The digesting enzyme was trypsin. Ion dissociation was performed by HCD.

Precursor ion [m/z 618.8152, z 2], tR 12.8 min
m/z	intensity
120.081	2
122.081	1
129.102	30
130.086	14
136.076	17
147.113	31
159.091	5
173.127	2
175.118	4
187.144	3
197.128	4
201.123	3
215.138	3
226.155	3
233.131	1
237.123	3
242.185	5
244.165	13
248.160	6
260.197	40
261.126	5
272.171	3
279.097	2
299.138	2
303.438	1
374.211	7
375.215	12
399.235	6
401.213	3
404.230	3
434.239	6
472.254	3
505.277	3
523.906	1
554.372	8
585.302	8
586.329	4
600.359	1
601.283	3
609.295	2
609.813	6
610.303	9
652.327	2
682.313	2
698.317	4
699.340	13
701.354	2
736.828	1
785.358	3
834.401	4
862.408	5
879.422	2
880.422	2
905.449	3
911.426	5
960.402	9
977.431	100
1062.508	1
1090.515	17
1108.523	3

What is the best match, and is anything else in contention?
RLEGENYDLK (confidence 0.99)

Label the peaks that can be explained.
{"y1-H2O": 129.102, "y1-NH3": 130.086, "imm. Y": 136.076, "y1": 147.113, "y2-H2O": 242.185, "y2": 260.197, "internal YD": 279.097, "b3": 399.235, "b5": 585.302, "p-H2O++": 609.813, "p-NH3++": 610.303, "y5": 652.327, "b6-NH3": 682.313, "b6": 699.340, "b7": 862.408, "b8-NH3": 960.402, "b8": 977.431, "y9-H2O": 1062.508, "b9": 1090.515}

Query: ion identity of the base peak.
m/z 977.431, ion b8, the first 8 residues (RLEGENYD), charge 1+.